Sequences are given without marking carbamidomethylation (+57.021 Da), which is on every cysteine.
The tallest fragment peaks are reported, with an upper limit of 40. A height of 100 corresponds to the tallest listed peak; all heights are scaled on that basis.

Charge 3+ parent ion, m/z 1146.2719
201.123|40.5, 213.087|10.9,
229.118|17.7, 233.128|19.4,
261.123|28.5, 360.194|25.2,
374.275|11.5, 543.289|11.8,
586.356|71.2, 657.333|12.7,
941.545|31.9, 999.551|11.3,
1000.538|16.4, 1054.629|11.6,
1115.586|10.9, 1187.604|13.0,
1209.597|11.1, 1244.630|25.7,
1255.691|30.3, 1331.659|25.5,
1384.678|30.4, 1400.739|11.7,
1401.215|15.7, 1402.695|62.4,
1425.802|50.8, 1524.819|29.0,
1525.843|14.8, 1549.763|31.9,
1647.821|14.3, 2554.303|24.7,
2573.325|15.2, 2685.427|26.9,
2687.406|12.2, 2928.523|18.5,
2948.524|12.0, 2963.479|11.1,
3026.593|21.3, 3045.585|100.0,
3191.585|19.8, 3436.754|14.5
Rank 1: ASLDRPFTNLESAFYSIVGLNSLGAQVPDVKK
ID confidence: probable, 90%
Share of listed intensity explained: 51%
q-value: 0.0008
Order not fixed by the main ion series: A1-R5, P6-L10, Y15-V18, G19-L20, N21-S22, G24-V27, V30-K32
Identified fragments:
201.123|40.5 <int(SL)>, 213.087|10.9 <int(PD)>,
229.118|17.7 <int(LD)>, 233.128|19.4 <none>,
261.123|28.5 <none>, 360.194|25.2 <none>,
374.275|11.5 <y(3)>, 543.289|11.8 <b(5)>,
586.356|71.2 <y(5)>, 657.333|12.7 <b(12)-18^2+>,
941.545|31.9 <y(9)>, 999.551|11.3 <none>,
1000.538|16.4 <none>, 1054.629|11.6 <y(10)>,
1115.586|10.9 <b(10)>, 1187.604|13.0 <none>,
1209.597|11.1 <none>, 1244.630|25.7 <b(11)>,
1255.691|30.3 <y(12)>, 1331.659|25.5 <b(12)>,
1384.678|30.4 <b(13)-18>, 1400.739|11.7 <none>,
1401.215|15.7 <none>, 1402.695|62.4 <b(13)>,
1425.802|50.8 <y(14)>, 1524.819|29.0 <none>,
1525.843|14.8 <none>, 1549.763|31.9 <b(14)>,
1647.821|14.3 <none>, 2554.303|24.7 <none>,
2573.325|15.2 <none>, 2685.427|26.9 <none>,
2687.406|12.2 <none>, 2928.523|18.5 <none>,
2948.524|12.0 <b(28)>, 2963.479|11.1 <none>,
3026.593|21.3 <none>, 3045.585|100.0 <none>,
3191.585|19.8 <none>, 3436.754|14.5 <none>

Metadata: The sample was prepared from Cricetulus griseus. The sample: strain: CHO cells; material: cells; extract: membrane fraction. Proteins were subjected to digestion with trypsin. Tandem mass spectra were obtained on Q Exactive HF. Where isotope peaks gave a fragment's charge, it was converted to its singly charged m/z.